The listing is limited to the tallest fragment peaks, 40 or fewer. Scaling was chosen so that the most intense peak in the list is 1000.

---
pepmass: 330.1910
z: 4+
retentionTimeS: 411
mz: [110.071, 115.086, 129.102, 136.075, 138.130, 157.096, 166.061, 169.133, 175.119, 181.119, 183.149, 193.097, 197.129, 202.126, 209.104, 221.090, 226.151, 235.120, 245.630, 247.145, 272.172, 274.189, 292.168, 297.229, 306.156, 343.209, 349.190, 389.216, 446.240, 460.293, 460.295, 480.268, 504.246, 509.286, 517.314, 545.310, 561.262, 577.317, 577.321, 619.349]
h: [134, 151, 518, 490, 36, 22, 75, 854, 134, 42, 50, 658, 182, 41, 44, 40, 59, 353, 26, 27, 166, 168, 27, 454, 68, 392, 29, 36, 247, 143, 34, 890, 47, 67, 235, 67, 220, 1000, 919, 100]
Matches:
  GYKPVPVPHAPR (prob. 0.99)
PTMs: none
Formula: C62H96N18O14
Explained intensity: 65%
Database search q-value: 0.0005
Peak labels:
mz,ion
175.12,y1
272.17,y2
343.21,y3
480.27,y4
577.32,y5
221.09,b2
349.19,b3
446.24,b4
545.31,b5
193.10,a2
517.31,a5
169.13,internal PV-CO
197.13,internal PV
209.10,internal HA
235.12,internal PH
292.17,internal YK
306.16,internal PHA
389.22,internal YKP
110.07,imm(H)
136.08,imm(Y)

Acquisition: Enzyme: trypsin.